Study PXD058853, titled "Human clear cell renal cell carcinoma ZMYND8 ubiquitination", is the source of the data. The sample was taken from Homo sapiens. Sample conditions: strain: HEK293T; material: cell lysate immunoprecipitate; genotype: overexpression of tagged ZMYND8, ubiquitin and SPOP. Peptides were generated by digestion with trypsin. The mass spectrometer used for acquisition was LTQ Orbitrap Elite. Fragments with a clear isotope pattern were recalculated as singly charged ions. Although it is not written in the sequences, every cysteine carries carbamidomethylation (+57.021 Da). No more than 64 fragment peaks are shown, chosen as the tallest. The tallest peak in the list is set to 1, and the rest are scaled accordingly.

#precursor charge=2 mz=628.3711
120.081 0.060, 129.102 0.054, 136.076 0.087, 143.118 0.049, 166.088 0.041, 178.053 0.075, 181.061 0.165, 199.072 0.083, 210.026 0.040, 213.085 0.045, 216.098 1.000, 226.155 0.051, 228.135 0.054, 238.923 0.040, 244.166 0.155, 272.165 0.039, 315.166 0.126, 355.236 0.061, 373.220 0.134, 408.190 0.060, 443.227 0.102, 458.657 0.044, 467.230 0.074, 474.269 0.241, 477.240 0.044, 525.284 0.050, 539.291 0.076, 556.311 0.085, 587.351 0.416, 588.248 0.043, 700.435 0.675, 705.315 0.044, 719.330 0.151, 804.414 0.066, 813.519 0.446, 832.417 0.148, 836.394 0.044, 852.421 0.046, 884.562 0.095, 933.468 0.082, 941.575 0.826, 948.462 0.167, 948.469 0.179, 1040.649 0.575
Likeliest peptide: SQVGAIIITPTR - very high, 99%
Modified residues: none | Chemical formula: C55H98N16O17 | Theoretical neutral mass: 1254.7296 Da | Precursor error: -1.5 ppm | Matched intensity: 69% | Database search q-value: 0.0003 | Source protein: ATP-dependent RNA helicase DDX55 (DDX55, Q8NHQ9) | Species: Homo sapiens | Residues whose order the peaks leave open: S1-Q2, P10-R12
Fragment matches:
199.072: b2-NH3
216.098: b2
228.135: QV internal
315.166: b3
355.236: GAII internal
373.220: y3
443.227: b5
474.269: y4
556.311: b6
587.351: y5
700.435: y6
813.519: y7
884.562: y8
941.575: y9
1040.649: y10